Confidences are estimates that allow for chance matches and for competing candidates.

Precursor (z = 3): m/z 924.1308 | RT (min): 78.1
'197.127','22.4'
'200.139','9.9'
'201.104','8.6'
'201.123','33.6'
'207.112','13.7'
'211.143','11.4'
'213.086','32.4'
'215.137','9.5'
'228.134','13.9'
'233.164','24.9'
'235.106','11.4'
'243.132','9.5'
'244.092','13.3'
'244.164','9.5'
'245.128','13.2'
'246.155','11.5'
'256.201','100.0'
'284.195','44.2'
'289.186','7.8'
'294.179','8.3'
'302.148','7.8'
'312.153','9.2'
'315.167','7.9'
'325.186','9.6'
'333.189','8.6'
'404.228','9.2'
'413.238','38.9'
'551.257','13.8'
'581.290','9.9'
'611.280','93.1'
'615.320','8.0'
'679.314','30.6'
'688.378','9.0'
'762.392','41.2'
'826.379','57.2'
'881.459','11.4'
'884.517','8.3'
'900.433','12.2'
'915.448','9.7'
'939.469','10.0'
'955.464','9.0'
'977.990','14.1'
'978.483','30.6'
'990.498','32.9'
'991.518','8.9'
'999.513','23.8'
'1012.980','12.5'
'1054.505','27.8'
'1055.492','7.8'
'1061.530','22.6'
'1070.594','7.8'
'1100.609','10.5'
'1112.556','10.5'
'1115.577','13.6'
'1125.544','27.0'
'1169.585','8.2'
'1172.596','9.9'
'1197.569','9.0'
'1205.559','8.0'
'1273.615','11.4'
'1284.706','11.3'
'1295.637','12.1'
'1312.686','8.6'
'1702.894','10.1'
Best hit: (cam)-LLEPVKESFPDVSFADIFQM(ox)ASAR
Confidence in the match: leaning
Measured neutral mass: 2769.371 Da
Annotation:
'197.127','22.4' <?>
'200.139','9.9' <?>
'201.104','8.6' <?>
'201.123','33.6' <?>
'207.112','13.7' <?>
'211.143','11.4' <?>
'213.086','32.4' <?>
'215.137','9.5' <?>
'228.134','13.9' <?>
'233.164','24.9' <?>
'235.106','11.4' <?>
'243.132','9.5' <?>
'244.092','13.3' <?>
'244.164','9.5' <?>
'245.128','13.2' <?>
'246.155','11.5' <y(2)>
'256.201','100.0' <a(2)>
'284.195','44.2' <b(2)>
'289.186','7.8' <?>
'294.179','8.3' <?>
'302.148','7.8' <?>
'312.153','9.2' <int PDV>
'315.167','7.9' <?>
'325.186','9.6' <?>
'333.189','8.6' <y(3)>
'404.228','9.2' <y(4)>
'413.238','38.9' <b(3)>
'551.257','13.8' <y(5)>
'581.290','9.9' <?>
'611.280','93.1' <?>
'615.320','8.0' <y(6)-CH4SO>
'679.314','30.6' <y(6)>
'688.378','9.0' <?>
'762.392','41.2' <y(7)-CH4SO>
'826.379','57.2' <y(7)>
'881.459','11.4' <?>
'884.517','8.3' <?>
'900.433','12.2' <y(16)-H2O++>
'915.448','9.7' <?>
'939.469','10.0' <y(8)>
'955.464','9.0' <?>
'977.990','14.1' <?>
'978.483','30.6' <?>
'990.498','32.9' <y(9)-CH4SO>
'991.518','8.9' <?>
'999.513','23.8' <?>
'1012.980','12.5' <?>
'1054.505','27.8' <y(9)>
'1055.492','7.8' <?>
'1061.530','22.6' <y(10)-CH4SO>
'1070.594','7.8' <?>
'1100.609','10.5' <b(9)>
'1112.556','10.5' <?>
'1115.577','13.6' <?>
'1125.544','27.0' <y(10)>
'1169.585','8.2' <?>
'1172.596','9.9' <?>
'1197.569','9.0' <?>
'1205.559','8.0' <?>
'1273.615','11.4' <?>
'1284.706','11.3' <?>
'1295.637','12.1' <b(11)-NH3>
'1312.686','8.6' <b(11)>
'1702.894','10.1' <?>

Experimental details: The sample was obtained from Phaeodactylum tricornutum. Sample details: material: cells. enzyme=trypsin. Instrument | Q Exactive Plus.